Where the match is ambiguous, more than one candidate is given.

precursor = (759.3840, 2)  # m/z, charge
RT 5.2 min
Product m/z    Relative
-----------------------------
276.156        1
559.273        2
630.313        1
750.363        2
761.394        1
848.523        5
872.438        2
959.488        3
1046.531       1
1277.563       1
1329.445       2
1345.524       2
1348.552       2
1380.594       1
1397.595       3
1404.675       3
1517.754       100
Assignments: 276.156 = y2 +EK | 559.273 = y5 +PGE | 630.313 = y6 +A | 872.438 = y8 +EL | 1404.675 = y12 | 959.488 = b8 | 1517.754 = p
Proposed peptide: IKETC[Propionamide]ELAPGEEK
Confidence in the match: very low
Precursor neutral mass: 1516.753 Da

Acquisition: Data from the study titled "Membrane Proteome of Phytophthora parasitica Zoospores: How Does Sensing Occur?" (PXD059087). In terms of species, the sample is from Phytophthora nicotianae. Conditions of this sample: material: zoospore flagella membrane fraction; time: zoospore stage; medium: V8 liquid medium, then 2% water agar for 7 days, zoospores released in water; extract: membrane-enriched (Mem-PER), SDS-PAGE gel band in-gel tryptic digest. Digestion was done with trypsin. Instrument used: timsTOF Pro.